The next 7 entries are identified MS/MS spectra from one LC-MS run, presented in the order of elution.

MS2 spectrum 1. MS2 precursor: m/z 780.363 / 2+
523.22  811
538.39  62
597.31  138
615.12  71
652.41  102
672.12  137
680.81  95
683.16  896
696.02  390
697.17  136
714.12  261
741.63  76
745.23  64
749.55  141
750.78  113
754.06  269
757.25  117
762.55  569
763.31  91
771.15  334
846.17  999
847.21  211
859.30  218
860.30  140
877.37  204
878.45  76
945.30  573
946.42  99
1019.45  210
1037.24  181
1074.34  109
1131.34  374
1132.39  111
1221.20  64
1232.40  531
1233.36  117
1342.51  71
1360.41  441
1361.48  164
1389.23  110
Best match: AQGATGEVYC[Carbamidomethyl]PSGEK[Label:13C(6)], 0.99
Calculated monoisotopic mass: 1558.7029 Da | Matched intensity: 73% | Bond coverage: 11 of 14 | Taxon: Mus musculus
Peak labels: 523.22 is y5+, 615.12 is b7+, 652.41 is y12++, 680.81 is y13++, 683.16 is y6+, 714.12 is b8+, 745.23 is y14++, 771.15 is parent-H2O++, 846.17 is y7+, 847.21 is y7+ isotope, 859.30 is b9-H2O+, 877.37 is b9+, 878.45 is b9+ isotope, 945.30 is y8+, 946.42 is y8+ isotope, 1037.24 is b10+, 1074.34 is y9+, 1131.34 is y10+, 1132.39 is y10+ isotope, 1221.20 is b12+, 1232.40 is y11+, 1233.36 is y11+ isotope, 1342.51 is y13-H2O+, 1360.41 is y13+, 1361.48 is y13+ isotope

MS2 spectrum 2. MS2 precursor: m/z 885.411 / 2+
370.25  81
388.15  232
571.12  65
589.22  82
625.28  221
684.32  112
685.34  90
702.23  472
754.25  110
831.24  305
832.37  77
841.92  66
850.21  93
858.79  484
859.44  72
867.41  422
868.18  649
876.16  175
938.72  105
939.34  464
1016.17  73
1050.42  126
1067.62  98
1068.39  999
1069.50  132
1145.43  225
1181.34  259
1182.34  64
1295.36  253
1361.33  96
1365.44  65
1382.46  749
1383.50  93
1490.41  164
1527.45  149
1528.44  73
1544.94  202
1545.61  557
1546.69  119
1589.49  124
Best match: SHYSNIEANESEEVR[Label:13C(6)], 0.99
Calculated monoisotopic mass: 1768.7959 Da | Matched intensity: 84% | Bond coverage: 13 of 14 | Taxon: Mus musculus
Peak labels: 370.25 is b3-H2O+, 388.15 is b3+, 571.12 is b5-H2O+, 589.22 is b5+, 625.28 is y5+, 684.32 is b6-H2O+, 702.23 is b6+, 754.25 is y6+, 831.24 is b7+, 832.37 is b7+ isotope, 841.92 is y14++, 850.21 is y7-H2O+, 868.18 is y7+, 876.16 is parent-H2O++, 939.34 is y8+, 1016.17 is b9+, 1050.42 is y9-H2O+, 1068.39 is y9+, 1069.50 is y9+ isotope, 1145.43 is b10+, 1181.34 is y10+, 1182.34 is y10+ isotope, 1295.36 is y11+, 1361.33 is b12+, 1365.44 is y12-NH3+, 1382.46 is y12+, 1383.50 is y12+ isotope, 1490.41 is b13+, 1527.45 is y13-H2O+, 1528.44 is y13-H2O+ isotope, 1545.61 is y13+, 1546.69 is y13+ isotope, 1589.49 is b14+

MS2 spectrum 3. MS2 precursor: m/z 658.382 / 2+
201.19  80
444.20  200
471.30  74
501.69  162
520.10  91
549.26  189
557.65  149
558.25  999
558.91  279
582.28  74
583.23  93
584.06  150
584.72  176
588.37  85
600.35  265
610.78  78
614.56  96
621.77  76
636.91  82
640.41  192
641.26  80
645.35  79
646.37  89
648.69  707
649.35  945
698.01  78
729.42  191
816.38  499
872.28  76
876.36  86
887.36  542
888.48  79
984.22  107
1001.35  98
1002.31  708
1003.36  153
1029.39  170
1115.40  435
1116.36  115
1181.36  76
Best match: SLLDASEEAIK[Label:13C(6)]K[Label:13C(6)], 0.99
Calculated monoisotopic mass: 1314.7434 Da | Matched intensity: 68% | Bond coverage: 8 of 11 | Taxon: Mus musculus
Peak labels: 201.19 is b2+, 444.20 is y8++, 471.30 is y4+, 501.69 is y9++, 549.26 is y10-H2O++, 558.25 is y10++, 583.23 is y5-NH3+, 600.35 is y5+, 649.35 is parent-H2O++, 698.01 is b7-H2O+, 729.42 is y6+, 816.38 is y7+, 887.36 is y8+, 888.48 is y8+ isotope, 1001.35 is a10+, 1002.31 is y9+, 1003.36 is y9+ isotope, 1029.39 is b10+, 1115.40 is y10+, 1116.36 is y10+ isotope

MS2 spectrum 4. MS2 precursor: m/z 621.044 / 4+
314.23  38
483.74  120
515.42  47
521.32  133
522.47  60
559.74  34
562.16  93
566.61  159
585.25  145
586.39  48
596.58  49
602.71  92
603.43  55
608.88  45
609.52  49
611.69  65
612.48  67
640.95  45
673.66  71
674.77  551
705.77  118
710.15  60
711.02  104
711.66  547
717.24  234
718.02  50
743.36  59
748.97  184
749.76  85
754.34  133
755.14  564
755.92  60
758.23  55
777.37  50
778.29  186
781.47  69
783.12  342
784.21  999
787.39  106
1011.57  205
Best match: MSLQTDEDEHSIEMHLPYTAK[Label:13C(6)], 0.99
Calculated monoisotopic mass: 2480.1295 Da | Matched intensity: 55% | Bond coverage: 9 of 20 | Taxon: Mus musculus
Peak labels: 314.23 is b3-H2O+, 483.74 is y8++, 521.32 is y13+++, 559.74 is y14+++, 585.25 is y5+, 586.39 is y5+ isotope, 602.71 is y15+++, 674.77 is y17+++, 717.24 is y12++, 755.14 is y19+++, 758.23 is b13++, 781.47 is y13++, 784.21 is y20+++, 787.39 is b7-H2O+, 1011.57 is y17++

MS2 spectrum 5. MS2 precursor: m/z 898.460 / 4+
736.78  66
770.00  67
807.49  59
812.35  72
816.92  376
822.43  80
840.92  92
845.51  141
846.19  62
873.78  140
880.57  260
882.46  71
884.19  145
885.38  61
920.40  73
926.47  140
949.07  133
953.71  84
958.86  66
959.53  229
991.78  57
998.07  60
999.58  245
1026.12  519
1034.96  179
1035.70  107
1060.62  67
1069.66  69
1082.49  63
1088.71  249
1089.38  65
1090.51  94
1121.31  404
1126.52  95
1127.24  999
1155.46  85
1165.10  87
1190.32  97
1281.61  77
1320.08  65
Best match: VLDGMTVVHSIELQATDGHDR[Label:13C(6)]PLTDC[Carbamidomethyl]TIVNSGK[Label:13C(6)], 0.90
Calculated monoisotopic mass: 3589.7907 Da | Matched intensity: 55% | Bond coverage: 9 of 32 | Taxon: Mus musculus
Peak labels: 880.57 is y24+++, 882.46 is y16-H2O++, 884.19 is y8+, 885.38 is y8+ isotope, 926.47 is y25+++, 949.07 is y17++, 999.58 is y9+ or y18++, 1026.12 is y28+++ or y19-H2O++, 1034.96 is y19++, 1069.66 is y29+++, 1082.49 is y10-H2O+, 1088.71 is y30+++, 1127.24 is y31+++, 1155.46 is y21++, 1281.61 is b12+, 1320.08 is y24++

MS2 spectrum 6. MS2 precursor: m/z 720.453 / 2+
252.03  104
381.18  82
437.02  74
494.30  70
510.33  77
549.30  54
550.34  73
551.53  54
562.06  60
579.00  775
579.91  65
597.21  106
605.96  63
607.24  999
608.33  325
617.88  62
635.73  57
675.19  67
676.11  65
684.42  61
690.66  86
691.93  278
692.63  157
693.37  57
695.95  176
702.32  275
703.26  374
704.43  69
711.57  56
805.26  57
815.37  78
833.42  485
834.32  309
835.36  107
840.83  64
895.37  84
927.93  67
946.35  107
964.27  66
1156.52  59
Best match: LGLPLLLLPEEAR[Label:13C(6)], 0.99
Calculated monoisotopic mass: 1438.8855 Da | Matched intensity: 59% | Bond coverage: 6 of 12 | Taxon: Mus musculus
Peak labels: 252.03 is y2+, 381.18 is y3+ or b4+, 494.30 is b5+, 510.33 is y4+, 579.00 is y10++, 607.24 is y5+, 608.33 is y5+ isotope, 702.32 is y6-H2O+ or b7-H2O+, 711.57 is parent-H2O++, 833.42 is y7+, 834.32 is y7+ isotope, 946.35 is y8+, 1156.52 is y10+

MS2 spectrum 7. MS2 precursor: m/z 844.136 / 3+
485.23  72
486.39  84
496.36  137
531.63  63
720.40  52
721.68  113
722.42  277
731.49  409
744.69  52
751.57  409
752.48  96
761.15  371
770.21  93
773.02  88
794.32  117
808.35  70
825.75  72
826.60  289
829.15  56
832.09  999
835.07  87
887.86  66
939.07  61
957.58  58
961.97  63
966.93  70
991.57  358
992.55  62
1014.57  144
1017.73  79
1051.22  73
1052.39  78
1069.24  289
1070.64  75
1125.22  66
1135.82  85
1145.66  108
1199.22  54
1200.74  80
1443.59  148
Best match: QIGWLTEQLPSGGTAPTLALLTEK[Label:13C(6)], 0.90
Calculated monoisotopic mass: 2529.3786 Da | Matched intensity: 35% | Bond coverage: 6 of 23 | Taxon: Mus musculus
Peak labels: 485.23 is b4+, 496.36 is y4+, 722.42 is y15-H2O++, 731.49 is y15++, 761.15 is b15-H2O++, 770.21 is b15++, 966.93 is y19++, 991.57 is y9+, 992.55 is y9+ isotope, 1014.57 is y20-H2O++, 1052.39 is b9-NH3+, 1125.22 is b22++

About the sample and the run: The sample analysed here came from Mus musculus. Sample conditions: strain: TtT/GF; material: cultured cells; silac mix: vehicle (light) and SB431542 TGFβ receptor I inhibitor (heavy); fraction: fraction 4. The peptides come from proteins digested with trypsin. Acquired on LTQ Orbitrap. Expect fragment mass errors of up to 0.5 m/z.